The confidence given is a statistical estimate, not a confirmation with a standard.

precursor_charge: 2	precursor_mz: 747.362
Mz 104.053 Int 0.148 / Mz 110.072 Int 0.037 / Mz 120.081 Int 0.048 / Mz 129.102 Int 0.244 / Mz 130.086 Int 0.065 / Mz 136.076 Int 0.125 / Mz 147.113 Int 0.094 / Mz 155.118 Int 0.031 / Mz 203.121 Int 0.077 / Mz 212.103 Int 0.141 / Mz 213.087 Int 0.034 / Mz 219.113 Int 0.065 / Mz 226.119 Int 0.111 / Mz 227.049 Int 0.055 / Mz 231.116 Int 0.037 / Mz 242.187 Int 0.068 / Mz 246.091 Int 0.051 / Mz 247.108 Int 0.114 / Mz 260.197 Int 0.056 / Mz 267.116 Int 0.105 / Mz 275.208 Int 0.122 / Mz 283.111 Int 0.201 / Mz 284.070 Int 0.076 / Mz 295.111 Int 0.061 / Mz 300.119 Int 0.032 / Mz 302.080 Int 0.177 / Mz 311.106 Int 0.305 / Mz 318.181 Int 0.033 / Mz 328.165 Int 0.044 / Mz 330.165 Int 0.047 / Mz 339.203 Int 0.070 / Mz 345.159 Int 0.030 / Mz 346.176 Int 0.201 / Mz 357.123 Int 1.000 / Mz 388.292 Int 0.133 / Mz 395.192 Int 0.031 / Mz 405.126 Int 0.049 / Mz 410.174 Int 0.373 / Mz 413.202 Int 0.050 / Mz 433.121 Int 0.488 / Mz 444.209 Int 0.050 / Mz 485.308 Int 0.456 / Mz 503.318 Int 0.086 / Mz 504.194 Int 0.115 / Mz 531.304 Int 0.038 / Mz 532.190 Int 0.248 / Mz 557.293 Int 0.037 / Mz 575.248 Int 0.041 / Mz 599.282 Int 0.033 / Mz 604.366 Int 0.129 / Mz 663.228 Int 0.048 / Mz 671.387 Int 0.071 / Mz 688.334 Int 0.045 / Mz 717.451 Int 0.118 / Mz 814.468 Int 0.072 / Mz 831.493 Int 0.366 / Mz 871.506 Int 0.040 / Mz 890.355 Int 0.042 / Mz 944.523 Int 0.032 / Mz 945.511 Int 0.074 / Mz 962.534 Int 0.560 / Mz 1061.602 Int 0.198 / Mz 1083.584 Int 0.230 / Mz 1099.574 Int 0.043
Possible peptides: {"EDSAEMNIVTEKK": 0.75, "something unlisted": 0.25}
Fragment annotation: {"y8+": 962.534, "y7+": 831.493, "b5+": 532.190, "y1-H2O+": 129.102, "immonium M": 104.053, "y5+": 604.366, "y2+": 275.208, "y6+": 717.451, "a5+": 504.194, "y1+": 147.113, "y8-NH3+": 945.511, "y7-NH3+": 814.468, "y1-NH3+": 130.086, "b6+": 663.228, "internal-VTE": 330.165, "b8+": 890.355, "y8-H2O+": 944.523}

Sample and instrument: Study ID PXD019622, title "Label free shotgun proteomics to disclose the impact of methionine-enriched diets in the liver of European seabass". Origin (species): Dicentrarchus labrax. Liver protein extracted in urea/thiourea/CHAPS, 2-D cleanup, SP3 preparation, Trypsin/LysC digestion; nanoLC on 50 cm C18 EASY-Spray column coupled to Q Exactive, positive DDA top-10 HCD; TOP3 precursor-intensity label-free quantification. Sample conditions: material: liver; time: 85 days of feeding. Digestion protease: trypsin. Acquisition was done on Q Exactive.